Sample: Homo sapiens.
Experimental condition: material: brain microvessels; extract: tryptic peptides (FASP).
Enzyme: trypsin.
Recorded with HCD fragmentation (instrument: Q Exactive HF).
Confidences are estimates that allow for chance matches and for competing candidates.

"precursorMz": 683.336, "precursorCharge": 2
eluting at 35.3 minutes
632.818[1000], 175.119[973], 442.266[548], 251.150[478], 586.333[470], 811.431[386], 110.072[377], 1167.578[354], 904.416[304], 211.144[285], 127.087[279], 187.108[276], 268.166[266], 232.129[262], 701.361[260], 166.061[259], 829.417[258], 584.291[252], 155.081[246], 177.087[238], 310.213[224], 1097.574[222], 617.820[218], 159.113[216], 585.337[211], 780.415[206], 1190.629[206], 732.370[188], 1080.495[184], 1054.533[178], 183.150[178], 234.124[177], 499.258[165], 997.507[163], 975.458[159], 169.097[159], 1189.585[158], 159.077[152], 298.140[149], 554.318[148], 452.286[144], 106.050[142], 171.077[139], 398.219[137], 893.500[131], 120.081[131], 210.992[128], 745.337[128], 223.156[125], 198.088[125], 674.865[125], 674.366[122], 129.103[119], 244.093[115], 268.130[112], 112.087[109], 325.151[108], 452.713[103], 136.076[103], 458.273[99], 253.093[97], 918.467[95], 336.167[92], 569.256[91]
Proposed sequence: VSVPTHPEAVGDAS (85%)
PTMs: none | Chemical formula: C58H92N16O22 | Calculated monoisotopic mass: 1364.6572 Da | Matched intensity: 19% | Bond coverage: 6 of 13 | Species: Homo sapiens | Measured neutral mass: 1364.657 Da | Termini: one end was not made by the enzyme
Fragment assignments: 106.050 [y1]; 110.072 [imm. H]; 159.077 [y2-H2O]; 159.113 [a2]; 169.097 [b2-H2O]; 177.087 [y2]; 187.108 [b2]; 268.166 [b3-H2O]; 745.337 [y8]; 829.417 [b8-H2O]; 918.467 [b9]; 1080.495 [y11]; 1189.585 [b12]